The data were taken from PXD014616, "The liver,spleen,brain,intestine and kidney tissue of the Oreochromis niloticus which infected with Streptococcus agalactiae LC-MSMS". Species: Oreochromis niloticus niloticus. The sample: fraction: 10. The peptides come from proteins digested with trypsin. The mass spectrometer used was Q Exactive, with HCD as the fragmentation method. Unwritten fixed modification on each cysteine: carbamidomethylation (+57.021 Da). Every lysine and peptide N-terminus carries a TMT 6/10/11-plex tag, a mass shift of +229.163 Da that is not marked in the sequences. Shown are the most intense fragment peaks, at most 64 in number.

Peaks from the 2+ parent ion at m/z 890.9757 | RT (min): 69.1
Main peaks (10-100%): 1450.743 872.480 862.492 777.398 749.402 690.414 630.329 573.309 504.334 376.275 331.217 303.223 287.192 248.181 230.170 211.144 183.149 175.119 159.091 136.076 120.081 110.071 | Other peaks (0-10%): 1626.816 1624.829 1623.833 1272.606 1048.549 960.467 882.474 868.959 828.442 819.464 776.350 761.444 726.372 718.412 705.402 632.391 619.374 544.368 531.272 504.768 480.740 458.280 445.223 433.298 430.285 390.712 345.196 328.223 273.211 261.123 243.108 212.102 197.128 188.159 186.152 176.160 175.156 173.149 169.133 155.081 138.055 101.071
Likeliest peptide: TPGTFTNQIQAAFR (40%); another sequence or form (60%)
Precursor neutral mass: 1779.937 Da
Fragment matches: {"101.07": "Q immonium", "120.08": "F immonium", "175.12": "y1", "230.17": "whole tag", "303.22": "a1", "331.22": "b1", "705.40": "y6", "882.47": "prec-NH3^2+", "1048.55": "y9", "1450.74": "y13"}